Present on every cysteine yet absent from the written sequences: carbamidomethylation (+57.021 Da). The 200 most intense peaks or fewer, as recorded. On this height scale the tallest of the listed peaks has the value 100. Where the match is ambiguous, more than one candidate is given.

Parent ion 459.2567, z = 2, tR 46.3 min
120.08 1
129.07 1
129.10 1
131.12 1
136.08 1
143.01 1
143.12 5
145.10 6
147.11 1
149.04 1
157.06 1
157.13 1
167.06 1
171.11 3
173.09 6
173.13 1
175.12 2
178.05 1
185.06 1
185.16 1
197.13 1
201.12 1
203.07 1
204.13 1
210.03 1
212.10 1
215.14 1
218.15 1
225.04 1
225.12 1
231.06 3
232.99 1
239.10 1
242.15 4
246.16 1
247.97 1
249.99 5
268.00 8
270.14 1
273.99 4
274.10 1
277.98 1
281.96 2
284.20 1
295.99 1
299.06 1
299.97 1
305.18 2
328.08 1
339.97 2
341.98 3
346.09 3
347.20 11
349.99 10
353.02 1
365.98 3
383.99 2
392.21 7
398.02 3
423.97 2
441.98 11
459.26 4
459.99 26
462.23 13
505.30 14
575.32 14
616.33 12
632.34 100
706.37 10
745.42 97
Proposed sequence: TALGIDTAR (prob. 99%)
Modified residues: none | Monoisotopic mass: 916.4978 Da | Error: +1.1 ppm | Share of listed intensity explained: 63% | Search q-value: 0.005 | Protein match: Integrin alpha-1 (ITGA1, P56199) | Species: Homo sapiens | Precursor neutral mass: 916.499 Da | Order not shown by the fragments: T1-A2
Assignments: {"175.12": "y1", "246.16": "y2", "347.20": "y3", "462.23": "y4", "575.32": "y5", "632.34": "y6", "745.42": "y7", "173.09": "b2", "145.10": "a2", "143.12": "internal LG-CO", "171.11": "internal LG", "242.15": "internal ALG", "284.20": "internal LGI"}

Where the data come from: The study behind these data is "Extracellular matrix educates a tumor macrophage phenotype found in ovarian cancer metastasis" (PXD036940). The biological source of the sample is Homo sapiens. Sample conditions: clinical group: ovarian cancer metastasis; extract: ECM enrichment, urea solubilization, trypsin digest. Digestion was done with trypsin. Instrument of acquisition: Q Exactive.